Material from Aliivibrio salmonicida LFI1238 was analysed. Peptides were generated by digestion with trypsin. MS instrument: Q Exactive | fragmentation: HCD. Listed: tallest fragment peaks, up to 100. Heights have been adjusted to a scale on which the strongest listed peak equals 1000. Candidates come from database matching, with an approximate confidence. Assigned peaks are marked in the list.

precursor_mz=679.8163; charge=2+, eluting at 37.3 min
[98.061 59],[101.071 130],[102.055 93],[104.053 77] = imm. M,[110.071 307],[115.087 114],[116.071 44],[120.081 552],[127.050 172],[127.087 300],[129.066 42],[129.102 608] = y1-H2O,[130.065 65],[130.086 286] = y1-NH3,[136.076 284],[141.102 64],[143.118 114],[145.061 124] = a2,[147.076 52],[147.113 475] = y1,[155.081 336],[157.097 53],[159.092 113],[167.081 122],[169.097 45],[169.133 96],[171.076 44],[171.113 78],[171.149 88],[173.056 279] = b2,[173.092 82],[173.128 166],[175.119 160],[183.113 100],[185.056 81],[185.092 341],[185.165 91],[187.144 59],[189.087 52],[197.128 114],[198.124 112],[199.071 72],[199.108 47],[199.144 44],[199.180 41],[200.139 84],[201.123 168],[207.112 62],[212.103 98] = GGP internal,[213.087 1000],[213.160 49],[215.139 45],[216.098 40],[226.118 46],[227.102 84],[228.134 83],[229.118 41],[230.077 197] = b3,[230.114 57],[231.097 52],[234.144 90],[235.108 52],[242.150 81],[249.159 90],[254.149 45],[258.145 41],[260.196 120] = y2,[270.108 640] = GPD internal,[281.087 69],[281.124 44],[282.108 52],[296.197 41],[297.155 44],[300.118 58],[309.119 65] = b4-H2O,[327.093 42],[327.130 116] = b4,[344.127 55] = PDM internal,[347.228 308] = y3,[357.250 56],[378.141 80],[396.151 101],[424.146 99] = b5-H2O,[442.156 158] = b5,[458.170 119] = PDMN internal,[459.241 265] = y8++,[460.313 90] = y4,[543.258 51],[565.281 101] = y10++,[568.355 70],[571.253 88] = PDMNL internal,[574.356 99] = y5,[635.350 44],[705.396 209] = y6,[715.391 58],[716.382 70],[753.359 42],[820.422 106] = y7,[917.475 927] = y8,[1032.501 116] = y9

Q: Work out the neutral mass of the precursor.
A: Computed: 1357.618 Da. Method: (m/z − 1.00728) × 2.

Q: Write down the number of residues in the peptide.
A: A total of 13 residues.

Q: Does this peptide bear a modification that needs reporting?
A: Yes, report deamidation on N1.

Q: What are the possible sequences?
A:
1. N[Deamidated]GGPDPDMNLSLK - 0.99

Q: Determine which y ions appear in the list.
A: y1, y2, y3, y4, y5, y6, y7, y8, y9 and y10.

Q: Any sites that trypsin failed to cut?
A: No missed cleavages.